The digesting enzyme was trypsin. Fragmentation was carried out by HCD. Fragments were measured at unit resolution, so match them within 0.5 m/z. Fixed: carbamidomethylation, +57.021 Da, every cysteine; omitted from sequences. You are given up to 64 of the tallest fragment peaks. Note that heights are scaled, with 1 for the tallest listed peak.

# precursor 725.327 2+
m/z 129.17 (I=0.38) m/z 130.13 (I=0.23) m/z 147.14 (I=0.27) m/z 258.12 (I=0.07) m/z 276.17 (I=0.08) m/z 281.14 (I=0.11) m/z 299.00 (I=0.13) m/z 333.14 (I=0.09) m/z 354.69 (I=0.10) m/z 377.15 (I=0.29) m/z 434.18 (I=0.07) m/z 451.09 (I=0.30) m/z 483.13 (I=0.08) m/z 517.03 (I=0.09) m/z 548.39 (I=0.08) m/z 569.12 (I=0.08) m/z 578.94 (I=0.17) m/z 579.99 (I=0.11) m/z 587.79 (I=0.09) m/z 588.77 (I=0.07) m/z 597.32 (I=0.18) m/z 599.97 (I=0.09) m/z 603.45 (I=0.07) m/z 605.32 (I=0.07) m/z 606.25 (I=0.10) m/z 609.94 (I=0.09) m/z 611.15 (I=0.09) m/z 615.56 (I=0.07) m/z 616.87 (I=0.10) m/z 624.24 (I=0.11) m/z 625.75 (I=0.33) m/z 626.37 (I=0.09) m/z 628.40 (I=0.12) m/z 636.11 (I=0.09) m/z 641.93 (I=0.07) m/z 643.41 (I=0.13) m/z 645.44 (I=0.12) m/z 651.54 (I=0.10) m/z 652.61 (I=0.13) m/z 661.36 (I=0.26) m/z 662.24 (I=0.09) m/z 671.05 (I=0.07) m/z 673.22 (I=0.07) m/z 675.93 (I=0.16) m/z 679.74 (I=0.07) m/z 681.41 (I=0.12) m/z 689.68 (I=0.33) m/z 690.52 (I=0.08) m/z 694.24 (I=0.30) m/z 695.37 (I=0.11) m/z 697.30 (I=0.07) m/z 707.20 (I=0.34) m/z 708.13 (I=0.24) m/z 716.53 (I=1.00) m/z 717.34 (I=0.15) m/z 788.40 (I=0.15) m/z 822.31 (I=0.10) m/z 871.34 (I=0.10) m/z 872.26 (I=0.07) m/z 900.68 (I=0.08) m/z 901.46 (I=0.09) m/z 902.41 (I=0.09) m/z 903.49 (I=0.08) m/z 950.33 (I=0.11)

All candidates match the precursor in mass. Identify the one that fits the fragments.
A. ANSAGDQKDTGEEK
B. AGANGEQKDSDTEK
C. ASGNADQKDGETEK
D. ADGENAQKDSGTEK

B fits best.

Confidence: 0.99
Peak assignments:
m/z 129.17: b2
m/z 147.14: y1
m/z 258.12: y2-H2O
m/z 276.17: y2
m/z 377.15: y3
m/z 483.13: b6-NH3
m/z 611.15: b7-NH3
m/z 625.75: y11^2+
m/z 628.40: b7
m/z 661.36: y12^2+
m/z 689.68: y13^2+
m/z 694.24: y6
m/z 695.37: y6 isotope
m/z 716.53: precursor-H2O^2+
m/z 822.31: y7
m/z 871.34: b9
m/z 872.26: b9 isotope
m/z 950.33: y8